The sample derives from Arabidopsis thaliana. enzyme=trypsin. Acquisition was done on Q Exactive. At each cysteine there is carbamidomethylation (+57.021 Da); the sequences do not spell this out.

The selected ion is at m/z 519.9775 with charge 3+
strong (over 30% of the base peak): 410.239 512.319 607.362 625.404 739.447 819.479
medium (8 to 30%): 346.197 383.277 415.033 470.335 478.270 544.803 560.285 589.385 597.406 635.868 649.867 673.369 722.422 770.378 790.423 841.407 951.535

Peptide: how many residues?
Peptide length = 13 residues.

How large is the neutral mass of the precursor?
Evaluating 3 × (m/z − 1.00728) gives 1556.911 Da.

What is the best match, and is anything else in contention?
#1 RILEINPDHPIIK [confident, 99%]

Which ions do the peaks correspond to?
383.277 b3 | 410.239 y7++ | 470.335 y4 | 512.319 b4 | 544.803 b9++ | 560.285 int. PDHPI | 597.406 a5 | 625.404 b5 | 635.868 y11-H2O++ | 649.867 b11++ | 673.369 int. PDHPII | 722.422 y6 | 739.447 b6 | 819.479 y7 | 951.535 b8